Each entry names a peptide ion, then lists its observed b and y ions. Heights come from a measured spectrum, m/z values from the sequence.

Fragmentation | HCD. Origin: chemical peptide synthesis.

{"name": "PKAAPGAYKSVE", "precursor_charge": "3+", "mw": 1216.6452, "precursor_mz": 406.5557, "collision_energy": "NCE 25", "ions": [[148.060, 100, "y1"], [226.155, 12, "b2"], [233.145, 24, "b5²⁺"], [247.129, 3, "y2"], [261.655, 57, "b6²⁺"], [297.174, 25, "b7²⁺"], [313.163, 18, "y5²⁺"], [334.161, 3, "y3"], [348.682, 13, "y6²⁺"], [368.229, 38, "b4"], [425.719, 29, "y8²⁺"], [442.753, 8, "b9²⁺"], [462.256, 49, "y4"], [486.269, 26, "b10²⁺"], [522.303, 46, "b6"], [535.803, 57, "b11²⁺"], [560.803, 11, "y11²⁺"], [593.341, 32, "b7"], [625.319, 83, "y5"], [696.356, 30, "y6"], [753.378, 54, "y7"], [756.404, 17, "b8"], [850.430, 3, "y8"], [884.499, 6, "b9"]]}

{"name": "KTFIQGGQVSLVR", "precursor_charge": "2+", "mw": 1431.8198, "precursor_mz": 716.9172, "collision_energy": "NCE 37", "ions": [[175.119, 62, "y1"], [230.150, 12, "b2"], [377.218, 10, "b3"], [474.303, 12, "y4"], [573.372, 8, "y5"], [758.452, 16, "y7"], [815.473, 97, "y8"], [943.532, 100, "y9"], [1056.616, 52, "y10"], [1203.684, 55, "y11"], [1304.732, 34, "y12"]]}

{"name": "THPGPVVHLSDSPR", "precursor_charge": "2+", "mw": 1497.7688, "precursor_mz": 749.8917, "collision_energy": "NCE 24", "ions": [[175.119, 1, "y1"], [239.114, 24, "b2"], [336.167, 1, "b3"], [359.204, 6, "y3"], [393.188, 2, "b4"], [406.206, 1, "y7²⁺"], [513.280, 7, "b10²⁺"], [553.801, 3, "y10²⁺"], [561.263, 1, "y5"], [582.312, 1, "y11²⁺"], [630.838, 100, "y12²⁺"], [674.347, 1, "y6"], [688.378, 1, "b7"], [811.406, 2, "y7"], [910.474, 2, "y8"], [1106.595, 3, "y10"], [1140.580, 3, "b11"], [1163.617, 3, "y11"], [1227.612, 1, "b12"], [1260.670, 29, "y12"]]}

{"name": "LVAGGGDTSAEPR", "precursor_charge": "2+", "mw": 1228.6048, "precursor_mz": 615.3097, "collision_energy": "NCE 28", "ions": [[175.119, 1, "y1"], [213.160, 59, "b2"], [272.172, 20, "y2"], [284.197, 12, "b3"], [341.218, 3, "b4"], [398.240, 1, "b5"], [401.214, 5, "y3"], [445.204, 2, "y9²⁺"], [455.261, 1, "b6"], [472.251, 6, "y4"], [473.715, 6, "y10²⁺"], [509.233, 35, "y11²⁺"], [558.768, 7, "y12²⁺"], [559.283, 14, "y5"], [570.288, 1, "b7"], [660.331, 14, "y6"], [671.336, 1, "b8"], [775.358, 6, "y7"], [832.380, 10, "y8"], [889.401, 15, "y9"], [946.422, 42, "y10"], [958.448, 2, "b11"], [1017.460, 100, "y11"], [1116.528, 3, "y12"]]}

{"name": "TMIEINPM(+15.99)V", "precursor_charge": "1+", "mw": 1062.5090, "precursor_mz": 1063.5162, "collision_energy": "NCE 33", "ions": [[233.095, 23, "b2"], [265.122, 14, "y2"], [346.180, 12, "b3"], [362.174, 100, "y3"], [475.222, 23, "b4"], [476.217, 11, "y4"]]}

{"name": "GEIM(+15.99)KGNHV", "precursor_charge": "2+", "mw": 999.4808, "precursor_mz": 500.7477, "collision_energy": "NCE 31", "ions": [[187.071, 100, "b2"], [255.145, 42, "y2"], [300.155, 79, "b3"], [407.716, 85, "y7²⁺"], [426.210, 58, "y4"], [442.208, 54, "b8²⁺"], [554.305, 87, "y5"], [701.340, 90, "y6"], [814.424, 50, "y7"]]}

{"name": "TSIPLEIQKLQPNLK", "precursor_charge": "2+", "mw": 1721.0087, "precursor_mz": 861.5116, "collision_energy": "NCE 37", "ions": [[147.113, 12, "y1"], [189.087, 29, "b2"], [260.197, 15, "y2"], [302.171, 1, "b3"], [374.240, 9, "y3"], [399.224, 4, "b4"], [471.293, 100, "y4"], [599.351, 9, "y5"], [605.861, 6, "y10²⁺"], [641.350, 1, "b6"], [662.403, 6, "y11²⁺"], [710.930, 26, "y12²⁺"], [712.435, 24, "y6"], [840.530, 24, "y7"], [968.589, 19, "y8"], [1081.673, 21, "y9"], [1123.672, 1, "b10"], [1210.715, 16, "y10"], [1323.799, 10, "y11"], [1420.852, 24, "y12"]]}

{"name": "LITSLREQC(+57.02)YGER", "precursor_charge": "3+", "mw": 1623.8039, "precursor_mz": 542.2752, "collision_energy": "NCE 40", "ions": [[175.119, 38, "y1"], [181.095, 2, "y3²⁺"], [227.175, 11, "b2"], [304.162, 1, "y2"], [361.183, 7, "y3"], [524.246, 7, "y4"], [549.243, 4, "y8²⁺"], [551.290, 2, "b9²⁺"], [605.785, 6, "y9²⁺"], [649.301, 16, "y10²⁺"], [684.277, 5, "y5"], [699.825, 100, "y11²⁺"], [756.367, 13, "y12²⁺"], [812.336, 4, "y6"], [941.378, 8, "y7"]]}

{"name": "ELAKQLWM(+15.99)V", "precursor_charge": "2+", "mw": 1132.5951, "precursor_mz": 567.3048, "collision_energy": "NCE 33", "ions": [[118.086, 15, "y1"], [243.134, 30, "b2"], [265.122, 100, "y2"], [314.171, 6, "b3"], [442.266, 6, "b4"], [451.201, 25, "y3"], [508.765, 3, "b8²⁺"], [564.285, 5, "y4"], [570.325, 13, "b5"], [683.409, 28, "b6"], [692.344, 2, "y5"], [820.439, 15, "y6"], [869.488, 25, "b7"], [891.476, 33, "y7"], [1016.523, 3, "b8"]]}